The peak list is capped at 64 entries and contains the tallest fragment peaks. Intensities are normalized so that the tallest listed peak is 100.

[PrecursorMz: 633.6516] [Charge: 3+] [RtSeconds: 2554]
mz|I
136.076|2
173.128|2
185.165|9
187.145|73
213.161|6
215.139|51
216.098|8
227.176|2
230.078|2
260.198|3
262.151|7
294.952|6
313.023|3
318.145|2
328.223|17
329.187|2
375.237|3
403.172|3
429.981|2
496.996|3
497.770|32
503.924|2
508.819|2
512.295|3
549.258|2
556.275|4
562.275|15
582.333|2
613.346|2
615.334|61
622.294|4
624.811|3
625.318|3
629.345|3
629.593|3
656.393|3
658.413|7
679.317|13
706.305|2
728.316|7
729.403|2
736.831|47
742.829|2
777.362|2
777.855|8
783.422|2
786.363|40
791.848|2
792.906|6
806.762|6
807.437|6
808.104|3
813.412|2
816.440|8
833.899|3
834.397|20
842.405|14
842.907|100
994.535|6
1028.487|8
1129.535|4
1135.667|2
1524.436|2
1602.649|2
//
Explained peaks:
262.151  y2 +SR
375.237  y3 +I
512.295  y4 +H
613.346  y5 +T
842.405  y7 +NN(+0.98)
1028.487  y8 +W
1129.535  y9 +T
622.294  y10++ +N
679.317  y11++ +N
736.831  y12++ +D
786.363  y13++ +V
842.907  y14++ +L
562.275  y14+++
215.139  b2 +TI
328.223  b3 +L
556.275  y9-H2O++
728.316  y12-NH3++
777.362  y13-H2O++
777.855  y13-NH3++
833.899  y14-H2O++
834.397  y14-NH3++
187.145  a2
185.165  int. LV-CO
213.161  int. LV
216.098  int. NT
227.176  int. IL
230.078  int. DN
Candidate: TILVDNNTWNN(+0.98)THISR (fair); else TILVDNNTWN(+0.98)NTHISR (speculative)
Same sequence; the site is what is uncertain.
Observed mass: 1897.933 Da

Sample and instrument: Derived from Homo sapiens. Enzyme used for proteolysis: trypsin. The experiment used HCD for fragmentation.